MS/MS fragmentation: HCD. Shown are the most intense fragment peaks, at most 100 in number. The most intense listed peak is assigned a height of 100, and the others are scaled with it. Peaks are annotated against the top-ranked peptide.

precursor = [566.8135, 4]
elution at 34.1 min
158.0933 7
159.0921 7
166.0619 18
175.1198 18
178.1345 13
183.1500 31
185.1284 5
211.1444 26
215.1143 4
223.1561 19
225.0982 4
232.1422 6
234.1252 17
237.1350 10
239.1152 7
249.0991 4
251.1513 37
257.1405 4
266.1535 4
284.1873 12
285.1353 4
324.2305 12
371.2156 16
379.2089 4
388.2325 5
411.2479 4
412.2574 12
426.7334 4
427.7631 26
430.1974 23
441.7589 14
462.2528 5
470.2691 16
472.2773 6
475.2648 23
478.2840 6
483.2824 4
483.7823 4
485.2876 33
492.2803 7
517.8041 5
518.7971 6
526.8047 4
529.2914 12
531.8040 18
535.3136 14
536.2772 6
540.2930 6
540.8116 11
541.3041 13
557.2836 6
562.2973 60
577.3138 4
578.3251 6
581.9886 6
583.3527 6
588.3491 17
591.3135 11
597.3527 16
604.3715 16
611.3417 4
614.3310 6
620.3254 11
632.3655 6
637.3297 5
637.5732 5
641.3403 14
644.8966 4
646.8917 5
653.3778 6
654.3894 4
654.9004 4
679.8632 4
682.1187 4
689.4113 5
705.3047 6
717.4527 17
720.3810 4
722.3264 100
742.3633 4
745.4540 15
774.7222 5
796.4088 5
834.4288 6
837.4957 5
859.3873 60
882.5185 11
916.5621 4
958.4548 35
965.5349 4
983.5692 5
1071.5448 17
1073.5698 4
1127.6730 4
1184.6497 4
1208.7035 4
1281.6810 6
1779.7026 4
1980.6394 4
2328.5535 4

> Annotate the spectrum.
[(175.12, "y1 +R"), (232.14, "y2 +G"), (388.23, "y4 +GV"), (475.26, "y5 +S"), (562.30, "y6 +S"), (722.33, "y7 +C(+57.02)"), (859.39, "y8 +H"), (430.20, "y8^2+"), (958.45, "y9 +V"), (1071.54, "y10 +I"), (536.28, "y10^2+"), (1281.68, "y12 +PI"), (641.34, "y12^2+"), (577.31, "y16^3+"), (251.15, "b2 +LH"), (379.21, "b3 +Q"), (535.31, "b4 +R"), (632.37, "b5 +P"), (745.45, "b6 +L"), (882.52, "b7 +H"), (441.76, "b7^2+"), (492.28, "b8^2+ +T"), (540.81, "b9^2+ +P"), (597.35, "b10^2+ +I"), (158.09, "y1-NH3"), (215.11, "y2-NH3"), (705.30, "y7-NH3"), (483.28, "b8-H2O^2+"), (531.80, "b9-H2O^2+"), (588.35, "b10-H2O^2+"), (223.16, "a2"), (604.37, "a5"), (717.45, "a6"), (183.15, "internal-PL-CO"), (211.14, "internal-PL"), (237.14, "internal-VH"), (239.12, "internal-HT"), (324.23, "internal-PII"), (483.78, "b8-H2O^2+ 13C")]

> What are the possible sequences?
LHQRPLHTPIIVHC(+57.02)SSGVGR
Confidence in the match: 99%

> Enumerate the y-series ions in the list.
y1, y2, y4, y5, y6, y7, y8, y9, y10, y12 and y16.